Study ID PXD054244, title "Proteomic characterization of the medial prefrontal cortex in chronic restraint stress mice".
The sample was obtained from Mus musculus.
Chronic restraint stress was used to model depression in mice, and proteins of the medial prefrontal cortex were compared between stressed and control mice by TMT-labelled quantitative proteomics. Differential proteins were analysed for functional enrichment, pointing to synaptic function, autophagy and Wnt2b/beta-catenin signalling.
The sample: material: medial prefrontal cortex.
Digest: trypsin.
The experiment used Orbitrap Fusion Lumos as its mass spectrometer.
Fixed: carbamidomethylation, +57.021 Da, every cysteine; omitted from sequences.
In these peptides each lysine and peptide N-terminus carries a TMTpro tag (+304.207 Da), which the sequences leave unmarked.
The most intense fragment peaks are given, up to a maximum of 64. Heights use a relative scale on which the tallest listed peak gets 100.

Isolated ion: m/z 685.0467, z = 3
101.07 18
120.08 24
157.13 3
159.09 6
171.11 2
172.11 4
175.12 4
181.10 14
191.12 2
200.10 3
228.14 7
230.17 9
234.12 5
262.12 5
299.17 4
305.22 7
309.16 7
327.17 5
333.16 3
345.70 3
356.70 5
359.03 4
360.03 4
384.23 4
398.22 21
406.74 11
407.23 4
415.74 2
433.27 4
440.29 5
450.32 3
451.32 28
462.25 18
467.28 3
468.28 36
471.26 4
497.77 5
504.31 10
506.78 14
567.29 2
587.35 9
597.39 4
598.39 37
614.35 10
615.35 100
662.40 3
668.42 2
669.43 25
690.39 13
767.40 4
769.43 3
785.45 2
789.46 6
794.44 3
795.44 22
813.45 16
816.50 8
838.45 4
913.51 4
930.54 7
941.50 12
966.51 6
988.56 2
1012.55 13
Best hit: QAWVQAVQASIASAYR (90%)
Modified residues: only the fixed ones | Molecular formula: C86[13C]7H146N24[15N]2O26 | Precursor mass error: +5.1 ppm | Share of listed intensity explained: 14% | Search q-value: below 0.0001 | Protein: Arf-GAP with coiled-coil, ANK repeat and PH domain-containing protein (Acap3, Q6NXL5) | Location: 352-367 | Taxon: Mus musculus | Stretches of unproven order: Q5-A6, S10-I11, A12-Y15
Interpreted peaks:
m/z 101.07: imm(Q)
m/z 159.09: imm(W)
m/z 175.12: y1
m/z 305.22: tag ion
m/z 433.27: b1
m/z 504.31: b2
m/z 567.29: y5
m/z 662.40: a3
m/z 690.39: b3
m/z 767.40: y7
m/z 789.46: b4
m/z 838.45: y8
m/z 966.51: y9
m/z 988.56: b6